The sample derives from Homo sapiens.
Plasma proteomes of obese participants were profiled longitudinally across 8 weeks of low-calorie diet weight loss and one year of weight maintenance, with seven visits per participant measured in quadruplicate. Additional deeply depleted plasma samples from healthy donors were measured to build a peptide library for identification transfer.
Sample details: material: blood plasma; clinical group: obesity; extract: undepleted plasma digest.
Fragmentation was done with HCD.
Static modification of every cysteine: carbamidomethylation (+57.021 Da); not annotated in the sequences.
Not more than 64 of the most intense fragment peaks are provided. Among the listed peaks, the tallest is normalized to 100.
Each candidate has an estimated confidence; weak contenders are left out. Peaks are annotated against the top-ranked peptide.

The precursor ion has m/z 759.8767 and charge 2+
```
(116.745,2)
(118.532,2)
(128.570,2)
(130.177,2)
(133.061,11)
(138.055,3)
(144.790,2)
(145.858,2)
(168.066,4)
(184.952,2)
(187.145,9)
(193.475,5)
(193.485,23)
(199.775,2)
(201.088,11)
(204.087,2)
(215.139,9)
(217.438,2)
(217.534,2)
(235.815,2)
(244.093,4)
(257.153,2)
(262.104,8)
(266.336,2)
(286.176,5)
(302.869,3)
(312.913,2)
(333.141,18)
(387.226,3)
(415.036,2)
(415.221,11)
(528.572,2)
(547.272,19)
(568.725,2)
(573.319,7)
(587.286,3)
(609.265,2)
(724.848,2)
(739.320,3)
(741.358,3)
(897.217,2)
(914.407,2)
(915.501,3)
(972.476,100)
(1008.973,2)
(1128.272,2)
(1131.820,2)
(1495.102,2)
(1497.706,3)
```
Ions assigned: 133.061 (y1 +N) | 972.476 (y9) | 587.286 (b5-17)
Rank 1: (+43.01)-VFTRGRNPMNVAN
Match confidence: 0.60
Next best: anything else (prob. 0.40)
Observed mass: 1517.739 Da